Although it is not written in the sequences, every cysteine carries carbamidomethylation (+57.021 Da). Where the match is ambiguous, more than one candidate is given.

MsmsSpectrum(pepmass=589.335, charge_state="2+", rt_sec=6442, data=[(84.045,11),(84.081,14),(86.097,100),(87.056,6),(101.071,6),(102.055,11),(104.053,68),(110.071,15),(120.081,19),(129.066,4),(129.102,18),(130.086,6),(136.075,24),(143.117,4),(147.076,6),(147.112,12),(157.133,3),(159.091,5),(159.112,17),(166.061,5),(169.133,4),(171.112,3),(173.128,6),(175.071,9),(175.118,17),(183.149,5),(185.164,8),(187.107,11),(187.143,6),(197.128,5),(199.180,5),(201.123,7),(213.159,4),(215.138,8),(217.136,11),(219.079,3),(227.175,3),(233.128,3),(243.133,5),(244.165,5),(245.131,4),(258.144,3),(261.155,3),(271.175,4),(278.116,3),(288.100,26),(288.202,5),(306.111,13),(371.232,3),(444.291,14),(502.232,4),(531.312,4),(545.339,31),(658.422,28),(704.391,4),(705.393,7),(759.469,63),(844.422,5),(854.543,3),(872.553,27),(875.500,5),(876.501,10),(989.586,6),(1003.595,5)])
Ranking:
#1 SSMLTITGVLR	secure
Modifications: none | Molecular formula: C50H92N14O16S | Theoretical neutral mass: 1176.6536 Da | Cleavages seen: 8 of 10 | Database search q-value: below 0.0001
Assignments:
86.097,L/I immonium
104.053,M immonium
147.076,a2
175.071,b2
175.118,y1
185.164,int VL-CO
187.143,int LT-CO
197.128,int LT-H2O
213.159,int VL
215.138,int LT
217.136,int ML-CO
219.079,int SM
245.131,int ML
258.144,int TGV
271.175,y2-NH3
278.116,a3
288.100,b3-H2O
288.202,y2
306.111,b3
371.232,y7-H2O 2+
444.291,y4
502.232,b5-H2O
545.339,y5
658.422,y6
759.469,y7
854.543,y8-H2O
872.553,y8
1003.595,y9

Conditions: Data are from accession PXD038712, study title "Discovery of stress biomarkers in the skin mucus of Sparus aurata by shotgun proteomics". The origin of the sample is Sparus aurata. The sample was digested using trypsin. MS instrument: Q Exactive.